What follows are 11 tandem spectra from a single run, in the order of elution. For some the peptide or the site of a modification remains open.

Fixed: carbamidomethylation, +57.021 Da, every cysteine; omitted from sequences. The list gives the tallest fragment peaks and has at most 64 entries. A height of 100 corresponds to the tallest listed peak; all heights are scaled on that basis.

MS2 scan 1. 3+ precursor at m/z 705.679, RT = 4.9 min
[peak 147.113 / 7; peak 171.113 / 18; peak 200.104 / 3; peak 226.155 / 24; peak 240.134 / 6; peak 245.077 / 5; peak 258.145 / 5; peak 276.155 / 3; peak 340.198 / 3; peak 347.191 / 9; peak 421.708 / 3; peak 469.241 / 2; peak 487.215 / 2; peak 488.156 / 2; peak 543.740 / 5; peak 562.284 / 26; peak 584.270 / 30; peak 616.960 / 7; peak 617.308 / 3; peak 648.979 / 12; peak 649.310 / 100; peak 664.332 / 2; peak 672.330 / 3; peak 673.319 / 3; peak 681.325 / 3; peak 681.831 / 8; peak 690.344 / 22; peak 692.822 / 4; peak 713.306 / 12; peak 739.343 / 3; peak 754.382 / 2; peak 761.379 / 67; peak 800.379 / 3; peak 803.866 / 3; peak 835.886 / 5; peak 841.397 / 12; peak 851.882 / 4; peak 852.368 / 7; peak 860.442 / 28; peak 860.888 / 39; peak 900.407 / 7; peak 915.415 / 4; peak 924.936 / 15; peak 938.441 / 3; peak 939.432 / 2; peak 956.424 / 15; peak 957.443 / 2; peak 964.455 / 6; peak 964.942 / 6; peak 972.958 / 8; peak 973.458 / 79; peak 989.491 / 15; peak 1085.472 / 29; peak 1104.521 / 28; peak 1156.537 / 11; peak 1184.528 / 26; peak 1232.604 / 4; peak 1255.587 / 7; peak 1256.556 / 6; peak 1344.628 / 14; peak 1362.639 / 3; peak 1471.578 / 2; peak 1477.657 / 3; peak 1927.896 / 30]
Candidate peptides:
1) AVPKNEDEKDEVAQSQAEK (0.99)
Peak assignments: 147.113 -> y(1) | 276.155 -> y(2) | 347.191 -> y(3) | 562.284 -> y(5) | 690.344 -> y(6) | 761.379 -> y(7) | 860.442 -> y(8) | 989.491 -> y(9) | 1104.521 -> y(10) | 1232.604 -> y(11) | 681.325 -> y(12)^2+ | 972.958 -> y(17)^2+ | 648.979 -> y(17)^3+ | 171.113 -> b(2) | 754.382 -> b(7) | 1255.587 -> b(11) | 258.145 -> y(2)-H2O | 672.330 -> y(6)-H2O | 673.319 -> y(6)-NH3 | 1344.628 -> y(12)-NH3 | 851.882 -> y(15)-NH3^2+ | 915.415 -> y(16)-H2O^2+ | 1927.896 -> y(17)-NH3 | 964.455 -> y(17)-NH3^2+ | 340.198 -> int PKN | 469.241 -> int PKNE | 487.215 -> int KNED | 584.270 -> int PKNED | 713.306 -> int PKNEDE

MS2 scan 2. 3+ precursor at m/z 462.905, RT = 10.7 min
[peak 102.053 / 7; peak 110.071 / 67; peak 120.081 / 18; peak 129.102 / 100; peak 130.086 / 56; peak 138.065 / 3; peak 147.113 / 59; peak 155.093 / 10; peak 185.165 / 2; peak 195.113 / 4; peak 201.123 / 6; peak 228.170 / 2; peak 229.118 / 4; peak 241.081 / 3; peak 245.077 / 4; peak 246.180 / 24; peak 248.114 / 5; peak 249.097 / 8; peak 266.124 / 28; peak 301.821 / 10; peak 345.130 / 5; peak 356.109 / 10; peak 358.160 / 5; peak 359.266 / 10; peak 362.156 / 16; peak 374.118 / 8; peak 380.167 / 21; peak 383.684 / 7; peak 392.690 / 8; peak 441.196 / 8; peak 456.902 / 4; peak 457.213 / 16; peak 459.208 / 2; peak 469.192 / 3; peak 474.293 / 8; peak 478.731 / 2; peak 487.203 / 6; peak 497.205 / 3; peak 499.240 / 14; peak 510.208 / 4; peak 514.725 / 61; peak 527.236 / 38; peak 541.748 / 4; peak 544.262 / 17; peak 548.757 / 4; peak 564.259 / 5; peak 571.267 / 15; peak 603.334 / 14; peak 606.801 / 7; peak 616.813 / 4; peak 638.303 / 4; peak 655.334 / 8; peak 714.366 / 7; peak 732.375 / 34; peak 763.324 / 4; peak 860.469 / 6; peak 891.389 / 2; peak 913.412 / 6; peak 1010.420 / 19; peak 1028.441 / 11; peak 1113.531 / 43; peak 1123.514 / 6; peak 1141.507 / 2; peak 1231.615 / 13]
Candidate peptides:
1) DGVSEGQFAHVLK (0.70)
Peak assignments: 147.113 -> y(1) | 359.266 -> y(3) | 891.389 -> b(9) | 1028.441 -> b(10) | 514.725 -> b(10)^2+ | 564.259 -> b(11)^2+ | 129.102 -> y(1)-H2O | 130.086 -> y(1)-NH3 | 456.902 -> precursor-H2O^3+ | 110.071 -> imm H | 120.081 -> imm F

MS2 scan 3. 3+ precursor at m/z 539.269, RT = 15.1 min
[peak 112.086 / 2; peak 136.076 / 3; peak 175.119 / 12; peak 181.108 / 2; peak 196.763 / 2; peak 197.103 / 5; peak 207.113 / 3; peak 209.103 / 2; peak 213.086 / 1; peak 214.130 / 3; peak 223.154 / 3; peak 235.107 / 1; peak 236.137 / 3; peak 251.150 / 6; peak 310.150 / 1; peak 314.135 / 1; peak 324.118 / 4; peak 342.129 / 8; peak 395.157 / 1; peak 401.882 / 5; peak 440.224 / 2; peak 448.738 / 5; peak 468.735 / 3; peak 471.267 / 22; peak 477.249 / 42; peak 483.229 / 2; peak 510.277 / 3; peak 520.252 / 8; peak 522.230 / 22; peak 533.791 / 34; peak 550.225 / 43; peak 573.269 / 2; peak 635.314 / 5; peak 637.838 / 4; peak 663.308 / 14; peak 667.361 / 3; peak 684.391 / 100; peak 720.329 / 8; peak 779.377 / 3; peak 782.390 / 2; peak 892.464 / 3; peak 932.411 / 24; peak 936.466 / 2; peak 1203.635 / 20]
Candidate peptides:
1) [-17.0265]-QETAHLGPDGRPAQR (0.99)
Peak assignments: 175.119 -> y(1) | 471.267 -> y(4) | 236.137 -> y(4)^2+ | 684.391 -> y(6) | 448.738 -> y(8)^2+ | 477.249 -> y(9)^2+ | 533.791 -> y(10)^2+ | 1203.635 -> y(11) | 637.838 -> y(12)^2+ | 342.129 -> b(3) | 550.225 -> b(5) | 663.308 -> b(6) | 720.329 -> b(7) | 932.411 -> b(9) | 573.269 -> b(11)^2+ | 667.361 -> y(6)-NH3 | 782.390 -> y(7)-NH3 | 440.224 -> y(8)-NH3^2+ | 936.466 -> y(9)-NH3 | 468.735 -> y(9)-NH3^2+ | 324.118 -> b(3)-H2O | 395.157 -> b(4)-H2O | 213.086 -> a(2) | 314.135 -> a(3) | 522.230 -> a(5) | 635.314 -> a(6) | 181.108 -> int AH-CO | 209.103 -> int AH | 214.130 -> int GR | 223.154 -> int HL-CO | 251.150 -> int HL | 310.150 -> int TAH | 112.086 -> imm R-NH3

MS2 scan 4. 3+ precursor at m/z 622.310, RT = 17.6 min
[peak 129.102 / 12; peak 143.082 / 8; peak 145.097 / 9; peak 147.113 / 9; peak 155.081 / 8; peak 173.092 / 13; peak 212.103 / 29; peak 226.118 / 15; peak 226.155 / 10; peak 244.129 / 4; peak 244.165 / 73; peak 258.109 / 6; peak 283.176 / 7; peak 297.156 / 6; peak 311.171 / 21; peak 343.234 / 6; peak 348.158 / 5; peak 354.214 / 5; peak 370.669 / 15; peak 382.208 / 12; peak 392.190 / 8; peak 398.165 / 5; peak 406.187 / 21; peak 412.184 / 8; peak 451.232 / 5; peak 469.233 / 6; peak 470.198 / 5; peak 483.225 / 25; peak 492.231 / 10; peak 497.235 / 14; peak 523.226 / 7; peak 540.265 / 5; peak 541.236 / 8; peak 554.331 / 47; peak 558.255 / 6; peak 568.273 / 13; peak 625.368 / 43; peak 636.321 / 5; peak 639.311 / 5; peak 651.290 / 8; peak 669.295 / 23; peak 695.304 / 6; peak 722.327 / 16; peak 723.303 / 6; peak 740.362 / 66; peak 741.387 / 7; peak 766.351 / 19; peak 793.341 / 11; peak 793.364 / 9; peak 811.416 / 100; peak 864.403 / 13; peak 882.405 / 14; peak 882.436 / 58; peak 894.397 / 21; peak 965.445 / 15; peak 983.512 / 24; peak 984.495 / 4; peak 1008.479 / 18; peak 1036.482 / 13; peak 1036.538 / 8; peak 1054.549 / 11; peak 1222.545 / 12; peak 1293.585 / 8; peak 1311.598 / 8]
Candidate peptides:
1) GSTHSAQAAATAADAPNVPK (0.99)
Peak assignments: 147.113 -> y(1) | 244.165 -> y(2) | 343.234 -> y(3) | 554.331 -> y(5) | 625.368 -> y(6) | 983.512 -> y(10) | 1054.549 -> y(11) | 470.198 -> b(5) | 541.236 -> b(6) | 669.295 -> b(7) | 370.669 -> b(8)^2+ | 406.187 -> b(9)^2+ | 882.405 -> b(10) | 492.231 -> b(11)^2+ | 1311.598 -> b(15) | 129.102 -> y(1)-H2O | 226.155 -> y(2)-H2O | 1036.538 -> y(11)-H2O | 523.226 -> b(6)-H2O | 651.290 -> b(7)-H2O | 722.327 -> b(8)-H2O | 723.303 -> b(8)-NH3 | 793.364 -> b(9)-H2O | 864.403 -> b(10)-H2O | 965.445 -> b(11)-H2O | 483.225 -> b(11)-H2O^2+ | 1036.482 -> b(12)-H2O | 1222.545 -> b(14)-H2O | 1293.585 -> b(15)-H2O | 143.082 -> int AA | 145.097 -> int AT-CO | 155.081 -> int AT-H2O | 173.092 -> int AT | 212.103 -> int PN | 226.118 -> int AAT-H2O | 244.129 -> int AAT | 258.109 -> int AAD | 311.171 -> int PNV | 382.208 -> int APNV | 398.165 -> int DAPN

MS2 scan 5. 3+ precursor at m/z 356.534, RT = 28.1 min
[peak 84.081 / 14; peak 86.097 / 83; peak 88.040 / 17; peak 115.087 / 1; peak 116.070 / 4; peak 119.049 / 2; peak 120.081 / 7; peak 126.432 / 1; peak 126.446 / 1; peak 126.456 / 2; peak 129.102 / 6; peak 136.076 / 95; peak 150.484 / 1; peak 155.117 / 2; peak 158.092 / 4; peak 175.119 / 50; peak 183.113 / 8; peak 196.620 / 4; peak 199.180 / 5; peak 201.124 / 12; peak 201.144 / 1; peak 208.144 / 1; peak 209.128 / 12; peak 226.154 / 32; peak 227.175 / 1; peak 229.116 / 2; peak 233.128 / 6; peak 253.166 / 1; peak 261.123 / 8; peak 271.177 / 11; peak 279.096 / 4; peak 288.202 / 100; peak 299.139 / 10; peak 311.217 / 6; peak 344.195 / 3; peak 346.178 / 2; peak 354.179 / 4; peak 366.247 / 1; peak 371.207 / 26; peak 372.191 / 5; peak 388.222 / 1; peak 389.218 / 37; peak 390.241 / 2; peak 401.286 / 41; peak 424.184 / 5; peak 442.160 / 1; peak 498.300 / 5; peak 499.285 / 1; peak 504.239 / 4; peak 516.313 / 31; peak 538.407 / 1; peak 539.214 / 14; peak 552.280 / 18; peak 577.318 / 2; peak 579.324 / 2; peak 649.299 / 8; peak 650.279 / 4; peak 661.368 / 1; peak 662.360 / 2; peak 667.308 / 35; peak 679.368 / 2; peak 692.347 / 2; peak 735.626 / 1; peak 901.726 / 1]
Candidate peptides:
1) KPYYDIIR (0.99)
Peak assignments: 175.119 -> y(1) | 288.202 -> y(2) | 401.286 -> y(3) | 201.144 -> y(3)^2+ | 516.313 -> y(4) | 226.154 -> b(2) | 389.218 -> b(3) | 552.280 -> b(4) | 667.308 -> b(5) | 158.092 -> y(1)-NH3 | 271.177 -> y(2)-NH3 | 498.300 -> y(4)-H2O | 499.285 -> y(4)-NH3 | 661.368 -> y(5)-H2O | 208.144 -> b(2)-H2O | 209.128 -> b(2)-NH3 | 371.207 -> b(3)-H2O | 372.191 -> b(3)-NH3 | 649.299 -> b(5)-H2O | 650.279 -> b(5)-NH3 | 199.180 -> int II-CO | 201.124 -> int DI-CO | 227.175 -> int II | 229.116 -> int DI | 233.128 -> int PY-CO | 261.123 -> int PY | 279.096 -> int YD | 424.184 -> int PYY | 442.160 -> int YYD | 539.214 -> int PYYD | 84.081 -> imm K-NH3 | 86.097 -> imm L/I | 88.040 -> imm D | 136.076 -> imm Y

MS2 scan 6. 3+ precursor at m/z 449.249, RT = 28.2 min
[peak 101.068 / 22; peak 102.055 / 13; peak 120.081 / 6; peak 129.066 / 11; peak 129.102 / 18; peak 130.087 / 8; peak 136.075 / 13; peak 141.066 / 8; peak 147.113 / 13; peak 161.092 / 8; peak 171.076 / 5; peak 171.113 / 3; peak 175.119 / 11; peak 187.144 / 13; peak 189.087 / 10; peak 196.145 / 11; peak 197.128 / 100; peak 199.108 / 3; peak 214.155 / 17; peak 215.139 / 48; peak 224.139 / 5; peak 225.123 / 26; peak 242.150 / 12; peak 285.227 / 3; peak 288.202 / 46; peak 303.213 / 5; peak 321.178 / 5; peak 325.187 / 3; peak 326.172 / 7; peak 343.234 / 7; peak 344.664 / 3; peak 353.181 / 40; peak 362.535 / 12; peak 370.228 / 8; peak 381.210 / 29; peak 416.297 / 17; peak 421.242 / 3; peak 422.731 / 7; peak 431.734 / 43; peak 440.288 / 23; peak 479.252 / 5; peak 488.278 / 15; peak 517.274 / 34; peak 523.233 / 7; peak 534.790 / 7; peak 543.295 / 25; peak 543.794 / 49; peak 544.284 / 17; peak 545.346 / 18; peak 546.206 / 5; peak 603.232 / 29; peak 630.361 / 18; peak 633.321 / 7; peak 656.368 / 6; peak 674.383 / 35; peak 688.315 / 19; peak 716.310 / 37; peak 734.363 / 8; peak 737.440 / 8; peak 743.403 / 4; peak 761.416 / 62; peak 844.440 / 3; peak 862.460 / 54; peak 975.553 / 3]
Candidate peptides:
1) ELQITSEELRK (0.99)
Peak assignments: 147.113 -> y(1) | 303.213 -> y(2) | 416.297 -> y(3) | 674.383 -> y(5) | 761.416 -> y(6) | 381.210 -> y(6)^2+ | 862.460 -> y(7) | 431.734 -> y(7)^2+ | 975.553 -> y(8) | 488.278 -> y(8)^2+ | 129.102 -> y(1)-H2O | 130.087 -> y(1)-NH3 | 656.368 -> y(5)-H2O | 743.403 -> y(6)-H2O | 422.731 -> y(7)-H2O^2+ | 543.295 -> y(9)-H2O^2+ | 543.794 -> y(9)-NH3^2+ | 225.123 -> b(2)-H2O | 353.181 -> b(3)-H2O | 102.055 -> a(1) | 215.139 -> a(2) | 161.092 -> int TS-CO | 171.076 -> int TS-H2O | 189.087 -> int TS | 214.155 -> int LQ-CO | 242.150 -> int LQ

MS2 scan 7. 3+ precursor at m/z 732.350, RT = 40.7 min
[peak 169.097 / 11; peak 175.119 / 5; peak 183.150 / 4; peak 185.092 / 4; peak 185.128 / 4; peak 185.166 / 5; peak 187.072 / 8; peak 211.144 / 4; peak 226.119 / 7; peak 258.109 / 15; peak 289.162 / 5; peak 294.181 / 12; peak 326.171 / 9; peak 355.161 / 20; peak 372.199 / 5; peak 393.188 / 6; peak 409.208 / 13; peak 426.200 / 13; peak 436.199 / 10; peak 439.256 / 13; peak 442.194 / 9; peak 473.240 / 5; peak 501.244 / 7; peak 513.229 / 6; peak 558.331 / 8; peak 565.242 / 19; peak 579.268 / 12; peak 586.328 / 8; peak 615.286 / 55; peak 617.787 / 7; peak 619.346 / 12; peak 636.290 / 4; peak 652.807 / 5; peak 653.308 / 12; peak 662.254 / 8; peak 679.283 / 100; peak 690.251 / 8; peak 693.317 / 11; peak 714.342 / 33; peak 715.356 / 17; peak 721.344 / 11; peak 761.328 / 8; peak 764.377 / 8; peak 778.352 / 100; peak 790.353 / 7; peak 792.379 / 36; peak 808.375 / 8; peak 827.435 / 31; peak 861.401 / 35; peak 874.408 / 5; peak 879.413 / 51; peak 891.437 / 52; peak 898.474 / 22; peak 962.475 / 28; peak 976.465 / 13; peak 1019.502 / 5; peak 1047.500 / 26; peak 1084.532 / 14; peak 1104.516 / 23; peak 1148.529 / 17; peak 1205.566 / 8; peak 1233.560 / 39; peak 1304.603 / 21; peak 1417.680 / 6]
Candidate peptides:
1) APSHWGGVSPAGEALVNEM[+15.9949]NR (0.99)
Peak assignments: 175.119 -> y(1) | 289.162 -> y(2) | 436.199 -> y(3) | 565.242 -> y(4) | 679.283 -> y(5) | 778.352 -> y(6) | 891.437 -> y(7) | 962.475 -> y(8) | 1148.529 -> y(10) | 169.097 -> b(2) | 393.188 -> b(4) | 579.268 -> b(5) | 636.290 -> b(6) | 693.317 -> b(7) | 792.379 -> b(8) | 879.413 -> b(9) | 976.465 -> b(10) | 1047.500 -> b(11) | 1104.516 -> b(12) | 1233.560 -> b(13) | 1304.603 -> b(14) | 652.807 -> b(14)^2+ | 1417.680 -> b(15) | 372.199 -> y(3)-CH4SO | 501.244 -> y(4)-CH4SO | 615.286 -> y(5)-CH4SO | 662.254 -> y(5)-NH3 | 761.328 -> y(6)-NH3 | 827.435 -> y(7)-CH4SO | 874.408 -> y(7)-NH3 | 898.474 -> y(8)-CH4SO | 1084.532 -> y(10)-CH4SO | 861.401 -> b(9)-H2O | 1019.502 -> a(11) | 1205.566 -> a(13) | 185.092 -> int PS | 185.128 -> int AL | 187.072 -> int GE | 226.119 -> int PAG | 258.109 -> int AGE | 355.161 -> int PAGE | 426.200 -> int PAGEA

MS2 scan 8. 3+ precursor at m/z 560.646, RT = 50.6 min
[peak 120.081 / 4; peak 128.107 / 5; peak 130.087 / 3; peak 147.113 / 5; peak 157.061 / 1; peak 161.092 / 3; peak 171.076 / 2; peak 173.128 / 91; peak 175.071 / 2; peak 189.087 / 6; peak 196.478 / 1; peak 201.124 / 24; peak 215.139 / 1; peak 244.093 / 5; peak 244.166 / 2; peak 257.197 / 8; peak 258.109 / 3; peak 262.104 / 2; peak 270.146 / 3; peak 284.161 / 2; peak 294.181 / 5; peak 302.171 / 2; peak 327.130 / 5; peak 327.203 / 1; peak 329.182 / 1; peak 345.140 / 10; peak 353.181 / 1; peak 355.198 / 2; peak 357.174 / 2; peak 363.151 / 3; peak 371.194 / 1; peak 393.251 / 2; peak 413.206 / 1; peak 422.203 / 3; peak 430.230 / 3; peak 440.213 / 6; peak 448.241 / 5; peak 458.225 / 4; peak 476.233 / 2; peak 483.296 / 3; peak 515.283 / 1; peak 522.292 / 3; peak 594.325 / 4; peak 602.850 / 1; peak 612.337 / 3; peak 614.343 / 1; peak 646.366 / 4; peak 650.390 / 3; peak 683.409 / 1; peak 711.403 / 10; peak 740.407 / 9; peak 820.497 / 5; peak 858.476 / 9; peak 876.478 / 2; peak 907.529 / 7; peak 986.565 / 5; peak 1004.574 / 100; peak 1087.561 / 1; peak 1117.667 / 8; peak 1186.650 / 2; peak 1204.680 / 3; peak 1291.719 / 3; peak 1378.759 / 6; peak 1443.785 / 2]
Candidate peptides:
1) TVTSSSLPSGLKEVFK (0.99)
Peak assignments: 147.113 -> y(1) | 294.181 -> y(2) | 393.251 -> y(3) | 522.292 -> y(4) | 650.390 -> y(5) | 820.497 -> y(7) | 907.529 -> y(8) | 1004.574 -> y(9) | 1117.667 -> y(10) | 602.850 -> y(11)^2+ | 1291.719 -> y(12) | 646.366 -> y(12)^2+ | 1378.759 -> y(13) | 740.407 -> y(14)^2+ | 201.124 -> b(2) | 302.171 -> b(3) | 476.233 -> b(5) | 130.087 -> y(1)-NH3 | 986.565 -> y(9)-H2O | 284.161 -> b(3)-H2O | 371.194 -> b(4)-H2O | 458.225 -> b(5)-H2O | 173.128 -> a(2) | 448.241 -> a(5) | 157.061 -> int SS-H2O | 161.092 -> int TS-CO | 171.076 -> int TS-H2O | 175.071 -> int SS | 189.087 -> int TS | 244.093 -> int SSS-H2O | 262.104 -> int SSS | 355.198 -> int LPSG | 363.151 -> int TSSS | 483.296 -> int PSGLK | 612.337 -> int PSGLKE | 120.081 -> imm F

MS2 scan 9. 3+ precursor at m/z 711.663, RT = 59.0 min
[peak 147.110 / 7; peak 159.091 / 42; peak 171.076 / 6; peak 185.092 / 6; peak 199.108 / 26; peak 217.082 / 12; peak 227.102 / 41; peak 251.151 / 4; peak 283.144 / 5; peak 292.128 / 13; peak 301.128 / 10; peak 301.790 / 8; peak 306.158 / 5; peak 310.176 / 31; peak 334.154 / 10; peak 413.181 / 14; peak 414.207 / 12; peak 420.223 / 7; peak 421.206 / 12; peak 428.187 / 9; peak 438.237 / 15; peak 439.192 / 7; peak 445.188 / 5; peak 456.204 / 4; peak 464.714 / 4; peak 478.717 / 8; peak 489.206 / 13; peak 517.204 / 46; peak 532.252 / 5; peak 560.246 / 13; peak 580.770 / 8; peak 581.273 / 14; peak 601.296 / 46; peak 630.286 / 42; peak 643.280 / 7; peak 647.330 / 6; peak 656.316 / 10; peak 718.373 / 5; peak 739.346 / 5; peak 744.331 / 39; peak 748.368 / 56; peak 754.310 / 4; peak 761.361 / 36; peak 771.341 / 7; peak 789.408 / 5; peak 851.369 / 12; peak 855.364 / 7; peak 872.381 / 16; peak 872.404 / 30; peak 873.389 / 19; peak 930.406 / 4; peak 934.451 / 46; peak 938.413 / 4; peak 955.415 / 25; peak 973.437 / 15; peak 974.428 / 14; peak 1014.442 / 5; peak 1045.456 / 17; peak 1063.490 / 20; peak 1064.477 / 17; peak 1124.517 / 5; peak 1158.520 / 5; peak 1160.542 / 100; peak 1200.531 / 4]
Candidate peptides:
1) TDYHINQTPEWFYQYK (0.99)
Peak assignments: 147.110 -> y(1) | 310.176 -> y(2) | 438.237 -> y(3) | 601.296 -> y(4) | 748.368 -> y(5) | 934.451 -> y(6) | 1063.490 -> y(7) | 532.252 -> y(7)^2+ | 1160.542 -> y(8) | 580.770 -> y(8)^2+ | 217.082 -> b(2) | 517.204 -> b(4) | 630.286 -> b(5) | 744.331 -> b(6) | 872.381 -> b(7) | 973.437 -> b(8) | 420.223 -> y(3)-H2O | 421.206 -> y(3)-NH3 | 855.364 -> b(7)-NH3 | 428.187 -> b(7)-NH3^2+ | 955.415 -> b(8)-H2O | 478.717 -> b(8)-NH3^2+ | 489.206 -> a(4) | 199.108 -> int TP | 227.102 -> int PE | 251.151 -> int HI | 292.128 -> int YQ | 301.128 -> int YH | 306.158 -> int WF-CO | 334.154 -> int WF | 413.181 -> int PEW | 851.369 -> int PEWFYQ | 159.091 -> imm W
Likely interfering peptide: HAYGNTQTGDLWAALGDASGK (3+), giving 718.373 -> y(8) | 789.408 -> y(9) | 873.389 -> b(8) | 930.406 -> b(9) | 1158.520 -> b(11)

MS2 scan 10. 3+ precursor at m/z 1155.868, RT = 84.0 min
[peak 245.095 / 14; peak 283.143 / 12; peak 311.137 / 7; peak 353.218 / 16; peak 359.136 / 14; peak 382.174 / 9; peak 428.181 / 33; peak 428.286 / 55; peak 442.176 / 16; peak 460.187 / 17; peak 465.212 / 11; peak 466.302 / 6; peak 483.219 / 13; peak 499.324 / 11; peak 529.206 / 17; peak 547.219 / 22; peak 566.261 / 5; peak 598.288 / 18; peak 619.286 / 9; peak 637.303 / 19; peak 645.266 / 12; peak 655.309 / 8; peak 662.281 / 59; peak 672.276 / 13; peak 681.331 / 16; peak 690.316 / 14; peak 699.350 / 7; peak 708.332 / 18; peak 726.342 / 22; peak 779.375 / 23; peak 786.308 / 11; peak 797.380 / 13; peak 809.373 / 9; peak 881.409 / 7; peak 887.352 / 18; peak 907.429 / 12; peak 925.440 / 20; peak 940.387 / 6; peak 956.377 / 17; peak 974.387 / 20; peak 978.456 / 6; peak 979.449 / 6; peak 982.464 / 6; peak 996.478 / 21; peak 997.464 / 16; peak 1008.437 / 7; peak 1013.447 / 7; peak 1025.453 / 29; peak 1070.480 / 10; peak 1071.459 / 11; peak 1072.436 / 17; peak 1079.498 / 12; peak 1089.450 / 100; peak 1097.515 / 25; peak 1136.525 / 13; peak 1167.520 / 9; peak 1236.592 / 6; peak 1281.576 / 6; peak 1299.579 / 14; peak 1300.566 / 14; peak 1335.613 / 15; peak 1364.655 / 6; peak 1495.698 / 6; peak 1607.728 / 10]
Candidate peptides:
1) YFATTAAAQATGPLMGAATEAGNPIPSGGEPM[+15.9949]NTSP (0.90)
Peak assignments: 662.281 -> y(6) | 1089.450 -> y(11) | 1299.579 -> y(13) | 311.137 -> b(2) | 382.174 -> b(3) | 483.219 -> b(4) | 655.309 -> b(6) | 726.342 -> b(7) | 797.380 -> b(8) | 925.440 -> b(9) | 996.478 -> b(10) | 1097.515 -> b(11) | 1495.698 -> b(15) | 547.219 -> y(5)-H2O | 645.266 -> y(6)-NH3 | 887.352 -> y(9)-H2O | 974.387 -> y(10)-H2O | 1025.453 -> y(11)-CH4SO | 1071.459 -> y(11)-H2O | 1072.436 -> y(11)-NH3 | 1281.576 -> y(13)-H2O | 465.212 -> b(4)-H2O | 566.261 -> b(5)-H2O | 637.303 -> b(6)-H2O | 708.332 -> b(7)-H2O | 779.375 -> b(8)-H2O | 907.429 -> b(9)-H2O | 978.456 -> b(10)-H2O | 979.449 -> b(10)-NH3 | 1079.498 -> b(11)-H2O | 1136.525 -> b(12)-H2O | 283.143 -> a(2) | 245.095 -> int PM[+15.9949] | 359.136 -> int PM[+15.9949]N | 460.187 -> int PM[+15.9949]NT

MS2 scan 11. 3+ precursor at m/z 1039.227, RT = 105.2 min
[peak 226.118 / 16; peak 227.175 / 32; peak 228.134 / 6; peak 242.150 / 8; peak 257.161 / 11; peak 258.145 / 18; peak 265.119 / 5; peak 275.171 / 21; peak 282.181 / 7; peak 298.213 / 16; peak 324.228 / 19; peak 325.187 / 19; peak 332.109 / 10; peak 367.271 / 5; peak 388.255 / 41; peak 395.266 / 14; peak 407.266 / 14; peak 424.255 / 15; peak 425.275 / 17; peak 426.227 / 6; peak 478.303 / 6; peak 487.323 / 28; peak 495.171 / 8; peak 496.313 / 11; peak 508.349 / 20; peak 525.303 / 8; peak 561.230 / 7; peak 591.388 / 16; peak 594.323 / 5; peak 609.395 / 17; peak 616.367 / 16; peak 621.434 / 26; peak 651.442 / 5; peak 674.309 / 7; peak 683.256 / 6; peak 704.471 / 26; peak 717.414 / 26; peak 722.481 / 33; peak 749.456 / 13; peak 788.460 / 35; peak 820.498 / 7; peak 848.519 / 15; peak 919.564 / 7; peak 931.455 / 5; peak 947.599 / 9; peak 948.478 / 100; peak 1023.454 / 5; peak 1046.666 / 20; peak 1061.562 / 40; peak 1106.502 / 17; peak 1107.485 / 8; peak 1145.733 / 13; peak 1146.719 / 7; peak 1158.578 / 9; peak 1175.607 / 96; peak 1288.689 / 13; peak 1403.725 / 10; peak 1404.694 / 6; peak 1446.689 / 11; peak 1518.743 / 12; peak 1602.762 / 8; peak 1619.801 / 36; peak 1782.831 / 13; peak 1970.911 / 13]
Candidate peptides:
1) IIAPLLTPQVVSTYTDDINLCATEVIQK (0.99)
Peak assignments: 275.171 -> y(2) | 388.255 -> y(3) | 487.323 -> y(4) | 616.367 -> y(5) | 717.414 -> y(6) | 788.460 -> y(7) | 948.478 -> y(8) | 1061.562 -> y(9) | 1175.607 -> y(10) | 1288.689 -> y(11) | 1403.725 -> y(12) | 1518.743 -> y(13) | 1619.801 -> y(14) | 1970.911 -> y(17) | 227.175 -> b(2) | 298.213 -> b(3) | 395.266 -> b(4) | 508.349 -> b(5) | 621.434 -> b(6) | 722.481 -> b(7) | 947.599 -> b(9) | 1046.666 -> b(10) | 1145.733 -> b(11) | 257.161 -> y(2)-H2O | 258.145 -> y(2)-NH3 | 931.455 -> y(8)-NH3 | 1158.578 -> y(10)-NH3 | 1602.762 -> y(14)-NH3 | 704.471 -> b(7)-H2O | 367.271 -> a(4) | 226.118 -> int PQ | 228.134 -> int QV | 242.150 -> int IQ | 265.119 -> int TY | 282.181 -> int IAP | 324.228 -> int PLL | 325.187 -> int PQV | 332.109 -> int TDD | 424.255 -> int PQVV | 425.275 -> int PLLT | 495.171 -> int YTDD

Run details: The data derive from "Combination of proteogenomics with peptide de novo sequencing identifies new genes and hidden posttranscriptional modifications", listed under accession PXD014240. The sample was prepared from Sordaria macrospora. Recorded for this sample: strain: R19027 (wild type); genotype: wild type; genome: PRJNA391581; material: mycelium; time: 7 days; medium: BMM liquid medium; method: trypsin digestion, pH 8. Digestion: trypsin.